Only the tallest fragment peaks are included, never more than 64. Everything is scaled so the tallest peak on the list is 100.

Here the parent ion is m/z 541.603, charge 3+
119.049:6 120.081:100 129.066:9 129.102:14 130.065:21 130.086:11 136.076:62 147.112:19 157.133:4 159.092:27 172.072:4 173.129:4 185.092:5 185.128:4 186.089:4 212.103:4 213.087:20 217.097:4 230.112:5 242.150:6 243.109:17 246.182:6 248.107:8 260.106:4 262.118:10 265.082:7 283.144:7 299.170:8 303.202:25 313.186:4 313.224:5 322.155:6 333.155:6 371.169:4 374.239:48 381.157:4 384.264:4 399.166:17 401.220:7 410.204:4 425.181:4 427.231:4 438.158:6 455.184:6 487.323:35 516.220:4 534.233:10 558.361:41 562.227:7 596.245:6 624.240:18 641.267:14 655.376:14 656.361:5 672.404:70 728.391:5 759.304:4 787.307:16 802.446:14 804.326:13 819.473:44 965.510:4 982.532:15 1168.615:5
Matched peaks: [(120.081, "imm(F)"), (672.404, "y7"), (136.076, "imm(Y)"), (374.239, "y4"), (819.473, "y8"), (558.361, "y6"), (487.323, "y5"), (159.092, "imm(W)"), (303.202, "y3"), (213.087, "int PD"), (147.112, "y1"), (624.240, "b6-NH3"), (243.109, "b3"), (399.166, "int PDW"), (787.307, "b7-NH3"), (982.532, "y9"), (655.376, "y7-NH3"), (129.102, "y1-H2O"), (641.267, "b6"), (802.446, "y8-NH3"), (804.326, "b7"), (130.086, "y1-NH3"), (262.118, "int FN"), (129.066, "b2"), (299.170, "int NAL"), (562.227, "int PDWY"), (242.150, "int LAG"), (455.184, "b5"), (333.155, "int FNA"), (438.158, "b5-NH3"), (246.182, "y2"), (185.092, "int PD-CO"), (1168.615, "y10"), (212.103, "int NP"), (965.510, "y9-NH3"), (185.128, "int AL"), (313.186, "int ALAG"), (172.072, "int GN"), (186.089, "int NA"), (425.181, "int YFN"), (157.133, "int AL-CO")]
Interpretation: AGNPDWYFNALAGVK
Reliability: almost certain
Modifications: none
Elemental formula: C76H107N19O21
Calculated monoisotopic mass: 1621.7889 Da
Protein: Major outer membrane protein OmpA (PBR_1963, D8DWD3)
Location: 212-226
Organism: Segatella baroniae
Precursor neutral mass: 1621.787 Da

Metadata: Sample species: Segatella baroniae B14. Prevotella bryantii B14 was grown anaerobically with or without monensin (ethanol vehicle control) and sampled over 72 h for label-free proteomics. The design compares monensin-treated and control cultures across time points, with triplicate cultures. Conditions of this sample: strain: B14; material: cells; medium: M2-B. Cleavage enzyme: trypsin. Peptides were fragmented with HCD and the spectra were recorded on Q Exactive HF.